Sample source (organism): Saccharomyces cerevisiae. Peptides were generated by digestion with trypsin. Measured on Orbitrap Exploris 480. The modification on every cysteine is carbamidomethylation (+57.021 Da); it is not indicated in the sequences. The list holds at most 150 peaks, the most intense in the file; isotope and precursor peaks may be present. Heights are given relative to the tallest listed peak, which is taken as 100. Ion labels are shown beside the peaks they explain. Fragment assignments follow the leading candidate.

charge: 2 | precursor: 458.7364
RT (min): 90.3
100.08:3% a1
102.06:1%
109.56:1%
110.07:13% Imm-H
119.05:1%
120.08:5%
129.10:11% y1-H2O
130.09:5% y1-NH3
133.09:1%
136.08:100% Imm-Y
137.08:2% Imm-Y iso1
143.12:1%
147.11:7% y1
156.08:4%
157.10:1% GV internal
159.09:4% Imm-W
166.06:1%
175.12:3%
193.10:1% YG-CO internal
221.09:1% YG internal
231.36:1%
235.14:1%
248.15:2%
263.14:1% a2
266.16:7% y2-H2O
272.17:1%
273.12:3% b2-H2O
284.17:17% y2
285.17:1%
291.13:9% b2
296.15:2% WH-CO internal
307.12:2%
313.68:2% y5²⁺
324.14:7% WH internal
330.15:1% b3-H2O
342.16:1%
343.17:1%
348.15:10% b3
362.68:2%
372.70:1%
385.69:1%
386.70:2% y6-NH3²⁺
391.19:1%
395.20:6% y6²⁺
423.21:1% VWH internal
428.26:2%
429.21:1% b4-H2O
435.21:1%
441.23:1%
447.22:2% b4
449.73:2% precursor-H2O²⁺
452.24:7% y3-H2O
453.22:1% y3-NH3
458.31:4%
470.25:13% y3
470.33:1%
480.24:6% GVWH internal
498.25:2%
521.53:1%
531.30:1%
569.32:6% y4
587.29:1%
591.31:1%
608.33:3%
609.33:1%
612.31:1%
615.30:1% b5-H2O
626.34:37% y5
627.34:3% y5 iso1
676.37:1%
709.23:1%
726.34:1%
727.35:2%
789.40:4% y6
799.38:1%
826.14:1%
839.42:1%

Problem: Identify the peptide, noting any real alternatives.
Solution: (+27.99)-VYGVWHK (90%)

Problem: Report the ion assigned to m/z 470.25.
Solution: Peak m/z 470.25 -> y3: the last 3 residues (WHK), charge 1+.